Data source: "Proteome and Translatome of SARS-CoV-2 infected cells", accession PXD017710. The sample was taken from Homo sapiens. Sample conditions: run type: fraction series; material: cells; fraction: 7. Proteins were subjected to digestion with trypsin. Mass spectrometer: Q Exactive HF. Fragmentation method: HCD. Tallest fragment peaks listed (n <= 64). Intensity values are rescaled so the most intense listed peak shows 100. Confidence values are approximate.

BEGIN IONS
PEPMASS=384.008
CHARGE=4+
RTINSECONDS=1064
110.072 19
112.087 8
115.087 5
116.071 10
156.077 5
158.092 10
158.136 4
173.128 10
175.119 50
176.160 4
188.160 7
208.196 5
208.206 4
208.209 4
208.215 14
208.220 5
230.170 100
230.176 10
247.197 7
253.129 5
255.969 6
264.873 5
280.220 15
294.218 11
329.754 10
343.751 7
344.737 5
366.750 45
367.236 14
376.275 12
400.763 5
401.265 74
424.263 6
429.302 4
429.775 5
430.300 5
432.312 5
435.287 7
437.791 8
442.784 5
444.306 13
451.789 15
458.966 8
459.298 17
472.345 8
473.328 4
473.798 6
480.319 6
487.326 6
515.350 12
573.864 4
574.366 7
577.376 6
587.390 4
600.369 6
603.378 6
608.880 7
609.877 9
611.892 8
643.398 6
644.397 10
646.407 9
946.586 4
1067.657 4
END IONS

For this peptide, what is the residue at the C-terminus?
Arginine, written R.

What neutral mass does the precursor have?
1532.003 Da, from (m/z − 1.00728) × 4.

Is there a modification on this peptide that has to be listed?
Yes, report a TMT 6/10/11-plex tag on the N-terminus, a TMT 6/10/11-plex tag on K1 and a TMT 6/10/11-plex tag on K6.

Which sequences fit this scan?
(tmt)-K(tmt)VDTVK(tmt)R
ID confidence: very high

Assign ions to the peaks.
y1 (175.119) | y4(2+) (366.750) | y5(2+) (424.263) | y6 (946.586) | y6(2+) (473.798) | b1(2+) (294.218) | b2(2+) (343.751) | b3(2+) (401.265) | b4(2+) (451.789) | y1-NH3 (158.092) | y2-NH3 (515.350) | b4-H2O(2+) (442.784) | R-NH3 immonium (112.087) | cleaved tag (230.170)

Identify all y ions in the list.
y1, y4, y5 and y6.

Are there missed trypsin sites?
Yes: after K1 and K6 (2 in all).

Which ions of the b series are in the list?
b1, b2, b3 and b4.